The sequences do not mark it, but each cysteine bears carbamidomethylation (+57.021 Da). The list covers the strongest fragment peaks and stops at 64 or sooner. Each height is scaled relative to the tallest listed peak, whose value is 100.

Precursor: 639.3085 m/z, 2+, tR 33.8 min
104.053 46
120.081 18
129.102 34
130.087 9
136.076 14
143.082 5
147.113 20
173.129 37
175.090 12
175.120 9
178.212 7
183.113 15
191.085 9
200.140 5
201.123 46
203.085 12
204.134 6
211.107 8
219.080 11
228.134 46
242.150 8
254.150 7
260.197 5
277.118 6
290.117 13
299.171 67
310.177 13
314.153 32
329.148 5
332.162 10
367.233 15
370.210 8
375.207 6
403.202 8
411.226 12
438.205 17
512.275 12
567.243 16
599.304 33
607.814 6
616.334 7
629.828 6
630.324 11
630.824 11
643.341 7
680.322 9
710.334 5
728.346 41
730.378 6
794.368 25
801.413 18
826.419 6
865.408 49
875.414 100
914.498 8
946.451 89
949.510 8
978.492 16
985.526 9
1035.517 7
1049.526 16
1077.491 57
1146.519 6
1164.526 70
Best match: ISMAFESTTYK 0.99
Mods: none
Molecular formula: C57H88N12O19S
Precursor error: +1.2 ppm
Share of listed intensity explained: 63%
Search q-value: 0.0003
Observed mass: 1276.602 Da
Cleavage: one end was not made by the enzyme
Fragment assignments: {"M immonium": 104.053, "F immonium": 120.081, "y1-H2O": 129.102, "y1-NH3": 130.087, "Y immonium": 136.076, "y1": 147.113, "a2": 173.129, "internal MA-CO": 175.090, "b2-H2O": 183.113, "internal SM-CO": 191.085, "b2": 201.123, "internal MA": 203.085, "internal SM": 219.080, "internal FE": 277.118, "internal SMA": 290.117, "y2": 310.177, "b3-H2O": 314.153, "b3": 332.162, "a4": 375.207, "b4": 403.202, "y3": 411.226, "y4": 512.275, "y5": 599.304, "y6-H2O": 710.334, "y6": 728.346, "y7": 875.414, "y8": 946.451, "y9": 1077.491, "y10-H2O": 1146.519, "y10": 1164.526}

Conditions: Sample details: run type: standard; material: synthetic tryptic peptide pool. Peptides were fragmented with HCD and the spectra were recorded on Orbitrap Fusion ETD. The peptides are synthetic standards.